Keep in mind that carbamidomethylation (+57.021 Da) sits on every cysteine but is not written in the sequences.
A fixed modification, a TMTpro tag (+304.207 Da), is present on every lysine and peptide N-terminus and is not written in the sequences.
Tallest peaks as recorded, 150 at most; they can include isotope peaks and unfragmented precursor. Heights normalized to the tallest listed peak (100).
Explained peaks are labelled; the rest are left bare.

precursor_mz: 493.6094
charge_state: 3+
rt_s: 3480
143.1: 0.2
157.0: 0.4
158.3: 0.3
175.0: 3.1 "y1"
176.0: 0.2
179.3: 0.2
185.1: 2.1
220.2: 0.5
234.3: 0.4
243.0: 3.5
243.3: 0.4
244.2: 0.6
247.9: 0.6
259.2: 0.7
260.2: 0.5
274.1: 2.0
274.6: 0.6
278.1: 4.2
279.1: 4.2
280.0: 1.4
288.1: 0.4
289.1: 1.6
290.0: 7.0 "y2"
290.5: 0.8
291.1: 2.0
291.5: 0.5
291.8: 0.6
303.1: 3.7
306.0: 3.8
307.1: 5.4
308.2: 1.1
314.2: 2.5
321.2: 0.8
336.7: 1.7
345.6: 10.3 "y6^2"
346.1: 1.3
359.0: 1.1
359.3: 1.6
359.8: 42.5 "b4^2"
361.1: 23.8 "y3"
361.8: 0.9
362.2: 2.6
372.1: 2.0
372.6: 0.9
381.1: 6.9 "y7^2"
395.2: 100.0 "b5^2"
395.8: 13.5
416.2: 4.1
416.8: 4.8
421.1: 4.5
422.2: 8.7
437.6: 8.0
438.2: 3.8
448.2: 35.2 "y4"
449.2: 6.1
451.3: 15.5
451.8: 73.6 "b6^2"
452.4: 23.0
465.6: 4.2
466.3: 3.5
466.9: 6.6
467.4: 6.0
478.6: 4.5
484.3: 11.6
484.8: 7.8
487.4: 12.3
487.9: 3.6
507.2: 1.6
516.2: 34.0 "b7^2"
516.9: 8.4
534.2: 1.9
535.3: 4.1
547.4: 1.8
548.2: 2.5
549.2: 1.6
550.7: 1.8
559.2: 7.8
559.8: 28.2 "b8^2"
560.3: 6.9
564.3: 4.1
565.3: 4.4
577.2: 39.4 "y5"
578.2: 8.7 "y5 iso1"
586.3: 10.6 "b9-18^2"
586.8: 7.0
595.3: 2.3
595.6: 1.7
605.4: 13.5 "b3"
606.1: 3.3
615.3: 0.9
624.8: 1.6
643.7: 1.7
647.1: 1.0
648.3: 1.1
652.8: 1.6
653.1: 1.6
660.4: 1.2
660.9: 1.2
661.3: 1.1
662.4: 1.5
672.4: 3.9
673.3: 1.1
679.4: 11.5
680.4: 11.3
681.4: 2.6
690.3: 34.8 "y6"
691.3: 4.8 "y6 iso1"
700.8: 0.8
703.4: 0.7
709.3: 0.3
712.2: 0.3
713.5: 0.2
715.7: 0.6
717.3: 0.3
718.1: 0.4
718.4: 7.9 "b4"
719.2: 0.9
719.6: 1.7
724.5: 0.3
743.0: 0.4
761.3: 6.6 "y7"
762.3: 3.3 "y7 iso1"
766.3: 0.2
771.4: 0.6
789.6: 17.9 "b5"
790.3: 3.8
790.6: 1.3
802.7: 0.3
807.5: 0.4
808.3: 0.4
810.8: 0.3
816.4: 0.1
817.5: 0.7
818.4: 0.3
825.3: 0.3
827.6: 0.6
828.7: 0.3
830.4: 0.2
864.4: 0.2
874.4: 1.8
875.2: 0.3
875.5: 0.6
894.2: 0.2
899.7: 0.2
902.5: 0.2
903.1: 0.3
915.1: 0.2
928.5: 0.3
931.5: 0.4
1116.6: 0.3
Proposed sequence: TAQLALESADR (confident, 99%)
PTMs: only the fixed ones
Molecular formula: C56[13C]7H108N16[15N]2O22
Error: +0.2 ppm
Share of listed intensity explained: 60%
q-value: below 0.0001
Taxon: Streptomyces formicae
Precursor neutral mass: 1477.806 Da

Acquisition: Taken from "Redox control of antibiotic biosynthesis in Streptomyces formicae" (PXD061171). The sample was obtained from Streptomyces formicae. Recorded for this sample: material: whole-cell biomass; medium: SFM agar; time: 5 days growth. Enzymatic digestion was performed using trypsin. Data were collected with CID fragmentation on Orbitrap Eclipse. Expect fragment mass errors of up to 0.5 m/z.